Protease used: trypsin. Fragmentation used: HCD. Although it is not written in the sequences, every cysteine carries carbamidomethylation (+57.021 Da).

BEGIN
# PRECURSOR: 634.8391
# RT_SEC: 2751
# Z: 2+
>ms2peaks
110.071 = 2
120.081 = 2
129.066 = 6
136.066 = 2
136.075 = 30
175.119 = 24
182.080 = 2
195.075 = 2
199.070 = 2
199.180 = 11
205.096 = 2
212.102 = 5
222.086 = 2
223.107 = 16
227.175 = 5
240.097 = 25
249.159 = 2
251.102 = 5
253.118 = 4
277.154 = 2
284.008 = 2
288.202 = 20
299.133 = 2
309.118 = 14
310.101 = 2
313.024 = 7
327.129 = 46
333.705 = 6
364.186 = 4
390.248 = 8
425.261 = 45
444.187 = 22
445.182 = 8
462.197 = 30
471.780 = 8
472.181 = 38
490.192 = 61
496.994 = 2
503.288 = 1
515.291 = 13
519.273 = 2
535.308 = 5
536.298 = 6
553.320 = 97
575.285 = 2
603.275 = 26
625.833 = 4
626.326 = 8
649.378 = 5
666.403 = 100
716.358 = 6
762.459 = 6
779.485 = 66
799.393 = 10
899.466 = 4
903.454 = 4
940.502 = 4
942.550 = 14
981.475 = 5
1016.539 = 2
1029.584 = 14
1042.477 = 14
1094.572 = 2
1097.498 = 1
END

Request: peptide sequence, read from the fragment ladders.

The neutral mass of the precursor (m/z 634.8391, 2+) is 1267.664 Da.

From a start of water plus a proton (19.018), the y ions read from the C-terminal end:
y1 175.119: +156.101 = R
y2 288.202: +113.083 = L/I
y3 425.261: +137.059 = H
y4 553.320: +128.059 = Q
y5 666.403: +113.083 = L/I
y6 779.485: +113.082 = L/I
y7 942.550: +163.065 = Y
y8 1029.584: +87.034 = S
End of the y ladder to MH+: 239.09 = an unread stretch

b series, read from the N-terminus, beginning at a proton (1.007):
b 240.097: +239.090 = an unread stretch
b 327.129: +87.032 = S
b 490.192: +163.063 = Y
b 603.275: +113.083 = L/I
b 716.358: +113.083 = L/I
b 981.475: +265.117 = tentatively H + Q, order unknown
From the final b ion to the full peptide (MH+, water subtracted): 269.19 = tentatively L/I + R, order unknown

What the steps support is [gap 239.090]SYLLQHLR; they leave the rest open. L stands for leucine or isoleucine, which have the same mass.

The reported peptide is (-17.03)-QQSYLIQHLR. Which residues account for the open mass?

Gap 239.090 -> (-17.03)-QQ (239.091)
The peptide's calculated mass is 1267.667 Da.

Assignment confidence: 0.99
Fragment assignments:
ion	m/z
Imm-H	110.07
Imm-Y	136.08
y1	175.12
LI-CO internal	199.18
a2	212.10
b2-H2O	222.09
SY-CO internal	223.11
LI internal	227.18
b2	240.10
YL-CO internal	249.16
SY internal	251.10
YL internal	277.15
y2	288.20
a3	299.13
b3-H2O	309.12
b3-NH3	310.10
b3	327.13
y5(2+)	333.71
SYL internal	364.19
y6(2+)	390.25
y3	425.26
a4	462.20
y7(2+)	471.78
b4-H2O	472.18
b4	490.19
y8(2+)	515.29
y4-H2O	535.31
y4-NH3	536.30
y4	553.32
a5	575.29
b5	603.28
precursor-H2O(2+)	625.83
precursor-NH3(2+)	626.33
y5-NH3	649.38
y5	666.40
b6	716.36
y6-NH3	762.46
y6	779.49
y7	942.55
b8	981.48
y8	1029.58